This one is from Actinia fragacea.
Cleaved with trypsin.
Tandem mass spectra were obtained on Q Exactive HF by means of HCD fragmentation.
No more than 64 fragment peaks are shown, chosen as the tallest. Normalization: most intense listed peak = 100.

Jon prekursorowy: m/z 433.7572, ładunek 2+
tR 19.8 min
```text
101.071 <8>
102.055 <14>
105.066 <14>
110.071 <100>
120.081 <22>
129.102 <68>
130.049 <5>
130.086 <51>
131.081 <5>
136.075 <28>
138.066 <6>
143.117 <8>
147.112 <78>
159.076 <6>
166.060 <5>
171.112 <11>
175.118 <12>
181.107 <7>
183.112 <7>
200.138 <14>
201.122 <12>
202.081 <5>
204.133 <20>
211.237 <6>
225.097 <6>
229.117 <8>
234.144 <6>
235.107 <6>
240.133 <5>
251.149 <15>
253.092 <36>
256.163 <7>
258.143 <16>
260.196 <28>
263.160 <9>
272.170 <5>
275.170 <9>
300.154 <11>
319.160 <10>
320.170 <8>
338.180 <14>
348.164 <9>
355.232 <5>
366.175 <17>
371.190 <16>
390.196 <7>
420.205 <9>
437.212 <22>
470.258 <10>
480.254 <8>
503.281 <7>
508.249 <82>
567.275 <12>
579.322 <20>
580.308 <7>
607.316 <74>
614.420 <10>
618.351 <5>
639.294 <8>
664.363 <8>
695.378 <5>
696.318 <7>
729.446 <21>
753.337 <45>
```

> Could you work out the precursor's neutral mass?
It comes to 865.500 Da, via (m/z − 1.00728) × 2.

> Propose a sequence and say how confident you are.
{"HDLAAVIK": "99%"}

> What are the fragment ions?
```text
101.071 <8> [none]
102.055 <14> [none]
105.066 <14> [none]
110.071 <100> [imm(H)]
120.081 <22> [none]
129.102 <68> [y1-H2O]
130.049 <5> [none]
130.086 <51> [y1-NH3]
131.081 <5> [none]
136.075 <28> [none]
138.066 <6> [none]
143.117 <8> [int(AV-CO)]
147.112 <78> [y1]
159.076 <6> [none]
166.060 <5> [none]
171.112 <11> [int(AV)]
175.118 <12> [none]
181.107 <7> [none]
183.112 <7> [none]
200.138 <14> [none]
201.122 <12> [int(DL-CO)]
202.081 <5> [none]
204.133 <20> [none]
211.237 <6> [none]
225.097 <6> [a2]
229.117 <8> [int(DL)]
234.144 <6> [none]
235.107 <6> [none]
240.133 <5> [none]
251.149 <15> [none]
253.092 <36> [b2]
256.163 <7> [int(LAA)]
258.143 <16> [none]
260.196 <28> [y2]
263.160 <9> [none]
272.170 <5> [none]
275.170 <9> [none]
300.154 <11> [int(DLA)]
319.160 <10> [none]
320.170 <8> [none]
338.180 <14> [a3]
348.164 <9> [b3-H2O]
355.232 <5> [int(LAAV)]
366.175 <17> [b3]
371.190 <16> [int(DLAA)]
390.196 <7> [none]
420.205 <9> [none]
437.212 <22> [b4]
470.258 <10> [none]
480.254 <8> [a5]
503.281 <7> [none]
508.249 <82> [b5]
567.275 <12> [none]
579.322 <20> [a6]
580.308 <7> [none]
607.316 <74> [b6]
614.420 <10> [y6]
618.351 <5> [none]
639.294 <8> [none]
664.363 <8> [none]
695.378 <5> [none]
696.318 <7> [none]
729.446 <21> [y7]
753.337 <45> [none]
```

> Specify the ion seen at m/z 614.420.
m/z 614.420: y6, the last 6 residues (LAAVIK), charge 1+.

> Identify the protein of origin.
non-specific serine/threonine protein kinase (LOC116292725, A0A6P8HHR5, Actinia tenebrosa), residues 191 to 198.

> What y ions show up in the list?
y1, y2, y6 and y7.